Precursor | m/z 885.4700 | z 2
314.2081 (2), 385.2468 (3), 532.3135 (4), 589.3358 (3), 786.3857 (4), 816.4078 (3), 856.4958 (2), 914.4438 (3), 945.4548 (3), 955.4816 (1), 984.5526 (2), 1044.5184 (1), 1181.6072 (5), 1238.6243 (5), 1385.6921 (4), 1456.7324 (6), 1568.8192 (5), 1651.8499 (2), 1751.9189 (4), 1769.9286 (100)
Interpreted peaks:
ion	m/z
y9	786.3857
y10 +Q	914.4438
y13 +PGL	1181.6072
y14 +G	1238.6243
y15 +F	1385.6921
y16 +A	1456.7324
b2 +VK[hydroxyisobutyryl]	314.2081
b3 +A	385.2468
b4 +F	532.3135
b5 +G	589.3358
b8 +PGL	856.4958
b9 +Q	984.5526
p	1769.9286
Hits:
1. VK[hydroxyisobutyryl]AFGPGLQGGNAGSPAR	outside chance, 35%
Neutral mass: 1768.925 Da

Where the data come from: In terms of species, the sample is from Mus musculus. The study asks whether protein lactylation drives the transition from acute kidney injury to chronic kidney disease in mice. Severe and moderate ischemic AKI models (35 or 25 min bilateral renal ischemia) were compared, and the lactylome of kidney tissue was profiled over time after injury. Enzymatic digestion was performed using trypsin. The mass spectrometer was timsTOF Pro. Where isotope peaks gave a fragment's charge, it was converted to its singly charged m/z.